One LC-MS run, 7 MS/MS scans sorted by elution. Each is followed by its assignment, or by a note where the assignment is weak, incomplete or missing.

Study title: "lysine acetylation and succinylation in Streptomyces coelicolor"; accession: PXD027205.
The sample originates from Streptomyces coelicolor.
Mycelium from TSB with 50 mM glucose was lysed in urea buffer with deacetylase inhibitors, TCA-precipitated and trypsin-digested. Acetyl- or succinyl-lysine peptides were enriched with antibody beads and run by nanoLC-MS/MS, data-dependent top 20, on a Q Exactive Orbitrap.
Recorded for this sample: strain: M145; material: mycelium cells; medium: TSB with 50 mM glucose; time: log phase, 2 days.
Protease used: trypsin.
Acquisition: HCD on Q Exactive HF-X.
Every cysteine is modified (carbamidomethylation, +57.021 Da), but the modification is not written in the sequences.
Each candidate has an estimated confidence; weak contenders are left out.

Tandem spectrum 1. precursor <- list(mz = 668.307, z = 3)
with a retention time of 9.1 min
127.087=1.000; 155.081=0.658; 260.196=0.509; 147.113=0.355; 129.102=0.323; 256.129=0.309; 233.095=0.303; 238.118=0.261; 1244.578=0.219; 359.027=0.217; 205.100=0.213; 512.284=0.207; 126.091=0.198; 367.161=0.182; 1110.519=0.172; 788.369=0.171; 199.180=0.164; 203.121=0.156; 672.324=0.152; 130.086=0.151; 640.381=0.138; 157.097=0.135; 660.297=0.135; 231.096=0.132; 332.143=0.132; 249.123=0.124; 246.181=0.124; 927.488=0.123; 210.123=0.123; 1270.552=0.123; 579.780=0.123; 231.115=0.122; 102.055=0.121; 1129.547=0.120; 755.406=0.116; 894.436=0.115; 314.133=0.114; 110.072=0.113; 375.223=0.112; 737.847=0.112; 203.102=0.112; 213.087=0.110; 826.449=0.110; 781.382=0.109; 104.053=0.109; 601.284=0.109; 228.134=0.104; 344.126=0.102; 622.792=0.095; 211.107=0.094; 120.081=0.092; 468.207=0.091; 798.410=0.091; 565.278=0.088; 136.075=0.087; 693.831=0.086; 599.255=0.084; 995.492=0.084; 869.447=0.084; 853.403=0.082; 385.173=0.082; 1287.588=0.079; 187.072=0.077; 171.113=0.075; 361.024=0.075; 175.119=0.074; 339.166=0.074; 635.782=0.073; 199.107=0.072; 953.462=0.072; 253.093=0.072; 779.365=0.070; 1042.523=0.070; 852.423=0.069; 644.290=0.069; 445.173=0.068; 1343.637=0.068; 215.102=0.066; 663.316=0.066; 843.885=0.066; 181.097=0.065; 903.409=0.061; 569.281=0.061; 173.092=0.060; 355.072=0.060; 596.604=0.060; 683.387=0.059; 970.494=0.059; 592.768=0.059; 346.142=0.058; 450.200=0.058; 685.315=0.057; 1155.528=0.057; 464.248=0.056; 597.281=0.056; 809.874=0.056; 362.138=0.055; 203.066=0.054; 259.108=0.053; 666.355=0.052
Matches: no peptide assigned

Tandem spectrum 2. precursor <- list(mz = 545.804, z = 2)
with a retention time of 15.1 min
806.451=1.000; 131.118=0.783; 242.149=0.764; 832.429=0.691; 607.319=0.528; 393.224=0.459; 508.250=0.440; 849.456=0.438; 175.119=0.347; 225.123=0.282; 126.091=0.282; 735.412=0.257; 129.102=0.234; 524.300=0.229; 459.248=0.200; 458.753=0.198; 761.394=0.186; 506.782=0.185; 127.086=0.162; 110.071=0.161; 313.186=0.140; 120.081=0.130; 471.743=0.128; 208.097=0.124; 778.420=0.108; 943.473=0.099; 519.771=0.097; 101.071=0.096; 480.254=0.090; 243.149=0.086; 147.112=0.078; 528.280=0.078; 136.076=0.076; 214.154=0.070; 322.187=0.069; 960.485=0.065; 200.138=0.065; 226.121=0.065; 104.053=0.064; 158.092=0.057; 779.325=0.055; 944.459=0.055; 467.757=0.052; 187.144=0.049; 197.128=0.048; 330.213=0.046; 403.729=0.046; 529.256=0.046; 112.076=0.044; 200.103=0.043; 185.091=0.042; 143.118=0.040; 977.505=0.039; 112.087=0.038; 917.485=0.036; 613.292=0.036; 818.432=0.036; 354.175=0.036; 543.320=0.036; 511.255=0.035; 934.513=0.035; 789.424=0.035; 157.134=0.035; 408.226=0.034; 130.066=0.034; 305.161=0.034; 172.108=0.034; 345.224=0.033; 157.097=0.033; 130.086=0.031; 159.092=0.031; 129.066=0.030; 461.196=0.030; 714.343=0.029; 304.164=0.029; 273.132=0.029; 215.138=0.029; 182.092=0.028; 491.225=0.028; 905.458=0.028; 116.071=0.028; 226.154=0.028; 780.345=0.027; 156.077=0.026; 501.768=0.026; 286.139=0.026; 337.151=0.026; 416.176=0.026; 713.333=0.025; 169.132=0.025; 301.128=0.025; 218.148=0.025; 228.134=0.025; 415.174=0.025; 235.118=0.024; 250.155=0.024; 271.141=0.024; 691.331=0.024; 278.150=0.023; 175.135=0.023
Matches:
#1 LQAK[Carbamyl]VDAFR (0.90)
Molecular formula: C48H79N15O14; Bond coverage: 7 of 8; Source protein: PspA/IM30 family protein (SCO2168, Q9S2R8)
Ion assignments:
imm. Q 101.071
imm. R-NH3 112.087
imm. F 120.081
y1-NH3 158.092
int. QA-CO 172.108
y1 175.119
int. QA 200.103
a2 214.154
b2-NH3 225.123
b2 242.149
int. VDA 286.139
y5++ 304.164
y2-NH3 305.161
b3 313.186
y2 322.187
y3 393.224
y8-H2O++ 480.254
y4-NH3 491.225
y4 508.250
y5 607.319
y6-NH3 761.394
y6 778.420
y7-NH3 832.429
y7 849.456
y8-NH3 960.485

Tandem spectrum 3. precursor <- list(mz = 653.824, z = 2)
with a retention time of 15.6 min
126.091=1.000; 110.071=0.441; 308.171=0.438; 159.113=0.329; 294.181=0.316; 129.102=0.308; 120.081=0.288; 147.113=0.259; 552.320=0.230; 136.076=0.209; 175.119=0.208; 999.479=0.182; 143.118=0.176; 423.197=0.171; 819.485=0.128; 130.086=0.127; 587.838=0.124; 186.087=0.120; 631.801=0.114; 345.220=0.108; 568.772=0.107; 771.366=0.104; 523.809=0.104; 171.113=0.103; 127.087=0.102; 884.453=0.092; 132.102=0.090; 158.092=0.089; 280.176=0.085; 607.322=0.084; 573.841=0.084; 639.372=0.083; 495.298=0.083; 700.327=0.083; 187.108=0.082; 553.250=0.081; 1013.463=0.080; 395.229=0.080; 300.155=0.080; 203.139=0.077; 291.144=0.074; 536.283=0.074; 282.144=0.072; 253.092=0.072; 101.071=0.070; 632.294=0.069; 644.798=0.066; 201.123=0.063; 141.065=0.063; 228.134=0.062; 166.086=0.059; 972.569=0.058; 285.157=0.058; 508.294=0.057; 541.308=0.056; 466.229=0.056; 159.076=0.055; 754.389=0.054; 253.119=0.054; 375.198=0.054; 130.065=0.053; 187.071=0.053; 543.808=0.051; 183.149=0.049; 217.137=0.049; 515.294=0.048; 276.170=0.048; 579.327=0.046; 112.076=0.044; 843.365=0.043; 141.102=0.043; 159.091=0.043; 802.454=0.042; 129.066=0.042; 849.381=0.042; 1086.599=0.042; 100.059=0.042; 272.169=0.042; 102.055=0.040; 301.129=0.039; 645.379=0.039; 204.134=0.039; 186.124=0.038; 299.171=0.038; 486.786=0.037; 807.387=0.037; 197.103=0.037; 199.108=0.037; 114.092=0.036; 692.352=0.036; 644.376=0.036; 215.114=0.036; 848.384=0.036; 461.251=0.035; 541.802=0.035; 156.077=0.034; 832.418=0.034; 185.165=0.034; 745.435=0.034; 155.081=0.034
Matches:
#1 K[Acetyl]HDIAFSGDFK (0.99)
Molecular formula: C60H87N15O18; Bond coverage: 9 of 10; Source protein: Oxidoreductase (SCO7588, Q9F387)
Ion assignments:
imm. H 110.071
imm. F 120.081
imm. K(ac)-NH3 126.091
y1-H2O 129.102
y1-NH3 130.086
a1 143.118
y1 147.113
y2-H2O 276.170
a2 280.176
b2-NH3 291.144
y2 294.181
int. DIA 300.155
b2 308.171
b3 423.197
y4 466.229
b4 536.283
y10++ 568.772
a5 579.327
b5 607.322
y6 700.327
b6 754.389
y7 771.366
y8 884.453
y9 999.479
b9 1013.463

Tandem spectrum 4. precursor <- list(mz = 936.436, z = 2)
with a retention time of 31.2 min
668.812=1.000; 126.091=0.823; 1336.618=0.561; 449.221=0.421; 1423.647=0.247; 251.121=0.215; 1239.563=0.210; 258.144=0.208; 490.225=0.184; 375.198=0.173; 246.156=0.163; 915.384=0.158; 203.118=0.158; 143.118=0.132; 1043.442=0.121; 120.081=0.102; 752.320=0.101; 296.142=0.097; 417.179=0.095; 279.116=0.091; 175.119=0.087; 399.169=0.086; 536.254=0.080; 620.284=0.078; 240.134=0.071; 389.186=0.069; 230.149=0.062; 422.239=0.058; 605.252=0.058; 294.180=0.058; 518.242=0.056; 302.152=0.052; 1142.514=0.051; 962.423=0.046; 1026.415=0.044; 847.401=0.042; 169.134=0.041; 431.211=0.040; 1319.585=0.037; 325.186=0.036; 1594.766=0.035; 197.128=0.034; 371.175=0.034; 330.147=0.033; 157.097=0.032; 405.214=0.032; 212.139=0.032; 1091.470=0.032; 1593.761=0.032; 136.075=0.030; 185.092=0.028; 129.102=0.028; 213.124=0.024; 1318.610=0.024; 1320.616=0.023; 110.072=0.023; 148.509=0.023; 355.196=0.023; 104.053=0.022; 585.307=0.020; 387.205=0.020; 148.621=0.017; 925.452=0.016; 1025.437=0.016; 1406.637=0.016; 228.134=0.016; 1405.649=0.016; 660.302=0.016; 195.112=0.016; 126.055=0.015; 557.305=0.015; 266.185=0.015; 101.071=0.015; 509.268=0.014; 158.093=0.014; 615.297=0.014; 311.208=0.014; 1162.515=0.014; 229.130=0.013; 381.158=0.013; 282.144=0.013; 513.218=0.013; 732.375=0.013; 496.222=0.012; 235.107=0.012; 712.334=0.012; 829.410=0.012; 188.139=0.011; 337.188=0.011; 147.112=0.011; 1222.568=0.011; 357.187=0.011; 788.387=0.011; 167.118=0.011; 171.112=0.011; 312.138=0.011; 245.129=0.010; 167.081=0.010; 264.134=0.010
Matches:
#1 FMK[Acetyl]SPPVQYFDDEAR (0.99)
Molecular formula: C85H122N20O26S; Bond coverage: 13 of 14; Source protein: Myo-inositol-1-phosphate synthase GAPDH-like domain-containing protein (SCO3899, Q9X8T5)
Ion assignments:
imm. Q 101.071
imm. M 104.053
imm. F 120.081
imm. K(ac)-NH3 126.091
imm. Y 136.075
imm. K(ac) 143.118
int. SP-CO 157.097
y1-NH3 158.093
int. SP-H2O 167.081
int. PP-CO 167.118
int. PV-CO 169.134
y1 175.119
int. SP 185.092
int. PP 195.112
int. PV 197.128
int. VQ 228.134
y2-NH3 229.130
int. K[Acetyl]S-CO 230.149
int. K[Acetyl]S-H2O 240.134
y2 246.156
a2 251.121
int. K[Acetyl]S 258.144
int. SPP-H2O 264.134
b2 279.116
int. SPP 282.144
int. PPV 294.180
int. MK[Acetyl] 302.152
int. PVQ 325.186
int. K[Acetyl]SP-H2O 337.188
int. K[Acetyl]SP 355.196
y3-H2O 357.187
int. MK[Acetyl]S-H2O 371.175
y3 375.198
int. MK[Acetyl]S 389.186
int. PPVQ 422.239
b3-H2O 431.211
b3 449.221
y4 490.225
y8-H2O++ 513.218
b4-H2O 518.242
b4 536.254
int. PPVQY 585.307
y5 605.252
b5-H2O 615.297
y10++ 620.284
y11-NH3++ 660.302
y11++ 668.812
y12++ 712.334
int. PPVQYF 732.375
y6 752.320
y7 915.384
y8-H2O 1025.437
y8-NH3 1026.415
y8 1043.442
y9 1142.514
y10 1239.563
y11-H2O 1318.610
y11-NH3 1319.585
y11 1336.618
y12-H2O 1405.649
y12 1423.647
y13 1593.761
y13 M+1 1594.766

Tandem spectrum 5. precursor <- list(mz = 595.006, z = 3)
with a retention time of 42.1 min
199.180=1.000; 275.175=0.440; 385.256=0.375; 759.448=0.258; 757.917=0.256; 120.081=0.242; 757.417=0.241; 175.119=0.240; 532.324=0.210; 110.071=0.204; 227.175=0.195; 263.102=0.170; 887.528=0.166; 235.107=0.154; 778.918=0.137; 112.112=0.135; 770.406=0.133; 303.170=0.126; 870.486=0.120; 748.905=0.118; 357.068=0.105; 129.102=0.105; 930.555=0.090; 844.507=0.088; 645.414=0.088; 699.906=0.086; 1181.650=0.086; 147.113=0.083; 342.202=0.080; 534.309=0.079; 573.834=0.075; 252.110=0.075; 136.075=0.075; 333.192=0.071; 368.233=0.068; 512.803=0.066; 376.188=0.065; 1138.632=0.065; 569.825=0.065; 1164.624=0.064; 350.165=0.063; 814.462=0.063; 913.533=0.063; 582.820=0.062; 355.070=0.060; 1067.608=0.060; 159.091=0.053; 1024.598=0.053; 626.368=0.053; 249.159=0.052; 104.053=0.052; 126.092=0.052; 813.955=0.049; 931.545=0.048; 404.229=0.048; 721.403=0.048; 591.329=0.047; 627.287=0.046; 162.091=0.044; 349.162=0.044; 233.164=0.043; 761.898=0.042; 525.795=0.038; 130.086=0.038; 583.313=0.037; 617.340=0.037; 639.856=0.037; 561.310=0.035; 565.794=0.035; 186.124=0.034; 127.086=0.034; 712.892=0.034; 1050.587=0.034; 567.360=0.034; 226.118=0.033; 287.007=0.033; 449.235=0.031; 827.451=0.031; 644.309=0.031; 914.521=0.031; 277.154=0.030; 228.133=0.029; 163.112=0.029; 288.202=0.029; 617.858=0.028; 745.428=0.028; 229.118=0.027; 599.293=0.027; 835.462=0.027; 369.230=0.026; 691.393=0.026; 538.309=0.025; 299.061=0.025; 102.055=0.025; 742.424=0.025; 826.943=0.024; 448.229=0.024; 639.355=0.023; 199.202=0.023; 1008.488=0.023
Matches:
#1 LIDFINHK[Carbamyl]NLFPLR (0.90)
Molecular formula: C84H131N23O20; Bond coverage: 12 of 13; Source protein: L-lysine N6-monooxygenase MbtG (SCO0498, Q9RK08)
Ion assignments:
imm. H 110.071
imm. F 120.081
y1 175.119
a2 199.180
b2 227.175
int. IN 228.133
int. ID 229.118
int. DF-CO 235.107
int. NH 252.110
int. DF 263.102
y2 288.202
b3 342.202
y3-NH3 368.233
int. IDF 376.188
y3 385.256
y8-NH3++ 525.795
y4 532.324
y8++ 534.309
y9-NH3++ 582.820
y9++ 591.329
b10-H2O++ 617.340
y10-NH3++ 639.355
y5 645.414
y11-NH3++ 712.892
y11++ 721.403
y6-NH3 742.424
y6 759.448
y12-NH3++ 770.406
y12++ 778.918
y13-NH3++ 826.943
y13-NH3++ M+1 827.451
y13++ 835.462
y7-NH3 913.533
y7 930.555
y8-NH3 1050.587
y8 1067.608
y9-NH3 1164.624
y9 1181.650

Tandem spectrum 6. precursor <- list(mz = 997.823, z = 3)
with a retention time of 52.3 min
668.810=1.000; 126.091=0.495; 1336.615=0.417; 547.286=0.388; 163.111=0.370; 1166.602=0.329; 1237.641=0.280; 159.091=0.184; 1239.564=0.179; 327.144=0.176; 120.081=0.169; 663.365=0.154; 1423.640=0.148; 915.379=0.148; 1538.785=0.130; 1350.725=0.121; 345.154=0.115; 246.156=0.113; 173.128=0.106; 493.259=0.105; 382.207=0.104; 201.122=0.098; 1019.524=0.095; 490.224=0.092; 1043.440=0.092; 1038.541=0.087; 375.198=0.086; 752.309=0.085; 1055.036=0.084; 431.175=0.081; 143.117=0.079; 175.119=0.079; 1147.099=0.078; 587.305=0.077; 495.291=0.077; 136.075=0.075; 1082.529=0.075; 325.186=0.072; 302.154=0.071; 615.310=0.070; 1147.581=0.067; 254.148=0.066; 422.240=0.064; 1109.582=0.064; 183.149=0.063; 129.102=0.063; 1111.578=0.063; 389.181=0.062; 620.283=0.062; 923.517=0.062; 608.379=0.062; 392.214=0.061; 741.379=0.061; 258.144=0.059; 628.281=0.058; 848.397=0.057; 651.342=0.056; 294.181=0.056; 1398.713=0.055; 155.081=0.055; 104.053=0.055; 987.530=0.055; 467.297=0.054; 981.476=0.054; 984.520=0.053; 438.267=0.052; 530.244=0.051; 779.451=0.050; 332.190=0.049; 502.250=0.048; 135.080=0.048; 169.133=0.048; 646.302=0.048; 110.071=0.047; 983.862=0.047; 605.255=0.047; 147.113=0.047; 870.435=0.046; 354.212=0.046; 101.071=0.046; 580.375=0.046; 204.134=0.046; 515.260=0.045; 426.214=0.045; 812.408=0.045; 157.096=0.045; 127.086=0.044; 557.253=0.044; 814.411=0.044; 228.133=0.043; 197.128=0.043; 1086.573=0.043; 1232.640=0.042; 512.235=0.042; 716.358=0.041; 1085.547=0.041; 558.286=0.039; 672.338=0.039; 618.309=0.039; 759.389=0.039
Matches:
#1 GIGGPILSASSYFM[Oxidation]K[Acetyl]SPPVQYFDDEAR picked at isotope +1 (0.90)
Molecular formula: C135H200N32O43S; Bond coverage: 14 of 26; Source protein: Myo-inositol-1-phosphate synthase GAPDH-like domain-containing protein (SCO3899, Q9X8T5)
Ion assignments:
imm. Q 101.071
imm. M 104.053
imm. F 120.081
imm. K(ac)-NH3 126.091
imm. Y 136.075
a2 143.117
y1 175.119
b3 228.133
y2 246.156
int. PPV 294.181
int. PVQ 325.186
a5 354.212
y3 375.198
b5 382.207
int. PPVQ 422.240
a6 467.297
y4 490.224
b6 495.291
y5 605.255
b7 608.379
y10++ 620.283
int. YFM[Oxidation]K[Acetyl] 628.281
y11++ 668.810
y7 915.379
y8 1043.440
b13-H2O 1232.640
y10 1239.564
y11 1336.615
y12 1423.640

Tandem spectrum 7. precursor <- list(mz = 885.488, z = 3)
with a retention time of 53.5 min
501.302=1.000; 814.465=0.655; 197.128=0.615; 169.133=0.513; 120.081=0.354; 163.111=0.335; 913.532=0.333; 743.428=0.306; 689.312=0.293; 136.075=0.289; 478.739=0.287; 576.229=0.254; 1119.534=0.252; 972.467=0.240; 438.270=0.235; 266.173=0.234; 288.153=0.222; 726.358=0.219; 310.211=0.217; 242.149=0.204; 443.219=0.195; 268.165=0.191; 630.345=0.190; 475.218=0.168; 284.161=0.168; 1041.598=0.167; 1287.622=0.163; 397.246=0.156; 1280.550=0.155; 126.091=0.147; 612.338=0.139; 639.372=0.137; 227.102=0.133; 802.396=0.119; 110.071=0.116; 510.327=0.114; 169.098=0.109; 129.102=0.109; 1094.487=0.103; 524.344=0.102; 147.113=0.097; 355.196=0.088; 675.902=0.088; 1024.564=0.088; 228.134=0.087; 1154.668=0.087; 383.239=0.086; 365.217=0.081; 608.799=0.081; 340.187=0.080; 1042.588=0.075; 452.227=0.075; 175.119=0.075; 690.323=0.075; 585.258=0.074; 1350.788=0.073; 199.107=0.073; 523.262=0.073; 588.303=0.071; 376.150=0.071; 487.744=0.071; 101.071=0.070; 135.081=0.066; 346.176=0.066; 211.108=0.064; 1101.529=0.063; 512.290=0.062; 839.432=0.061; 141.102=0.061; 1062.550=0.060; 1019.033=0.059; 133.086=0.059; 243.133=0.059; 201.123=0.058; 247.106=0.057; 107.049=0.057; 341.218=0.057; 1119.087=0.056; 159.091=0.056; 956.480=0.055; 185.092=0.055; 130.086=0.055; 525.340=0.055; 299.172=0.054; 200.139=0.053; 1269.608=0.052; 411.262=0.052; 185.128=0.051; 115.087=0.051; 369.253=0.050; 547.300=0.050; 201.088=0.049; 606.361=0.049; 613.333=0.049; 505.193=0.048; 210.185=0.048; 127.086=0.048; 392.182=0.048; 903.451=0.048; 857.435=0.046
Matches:
#1 SPVILESMDFP[Oxidation]APVIQVAIEPK[Acetyl]SK picked at isotope +1 (0.65)
#2 SPVILESMDFPAP[Oxidation]VIQVAIEPK[Acetyl]SK picked at isotope +1 (0.25)
The fragments leave the site open.
Source protein: Elongation factor G 1 (fusA, P40173)
Ion assignments (best match):
imm. Q 101.071
imm. F 120.081
imm. K(ac)-NH3 126.091
y1-H2O 129.102
y1-NH3 130.086
y1 147.113
b2 185.092
y4-H2O++ 242.149
int. APV 268.165
b3 284.161
int. QVA 299.172
int. PVI 310.211
int. IEP 340.187
int. VIQ 341.218
int. PK[Acetyl]S 355.196
int. DFP[Oxidation] 376.150
b4 397.246
int. PVIQ 438.270
y4 501.302
b5 510.327
y9-H2O++ 512.290
y5-H2O 612.338
y5 630.345
b6 639.372
y12++ 675.902
y6 743.428
y7 814.465
b8-H2O 839.432
b8 857.435
y8 913.532
b9 972.467
y9-NH3 1024.564
y9 1041.598
b10-H2O 1101.529
b10 1119.534
y10 1154.668
y12 1350.788